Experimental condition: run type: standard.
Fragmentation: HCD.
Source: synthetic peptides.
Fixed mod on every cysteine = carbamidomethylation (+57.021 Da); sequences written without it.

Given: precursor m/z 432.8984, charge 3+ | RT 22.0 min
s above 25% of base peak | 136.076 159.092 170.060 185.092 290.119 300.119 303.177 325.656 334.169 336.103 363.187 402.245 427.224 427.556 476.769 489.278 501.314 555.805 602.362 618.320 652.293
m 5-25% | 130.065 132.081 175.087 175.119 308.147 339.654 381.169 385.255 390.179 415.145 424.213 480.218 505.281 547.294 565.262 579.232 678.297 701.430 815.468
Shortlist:
#1 WTGHNVTVVQR (prob. 99%)
Theoretical neutral mass: 1295.6735 Da
Precursor error: -0.1 ppm
Explained intensity: 55%
Precursor neutral mass: 1295.673 Da
Order not shown by the fragments: none
Ions assigned: 159.092 = immonium W, 175.119 = y1, 290.119 = b5-NH3++, 303.177 = y2, 339.654 = b6-NH3++, 390.179 = b7-NH3++, 402.245 = y3, 427.224 = precursor-NH3+++, 427.556 = precursor-NH3+++ isotope, 476.769 = y8++, 501.314 = y4, 505.281 = y9++, 547.294 = y10-NH3++, 555.805 = y10++, 579.232 = b5-NH3, 602.362 = y5, 678.297 = b6-NH3, 701.430 = y6, 815.468 = y7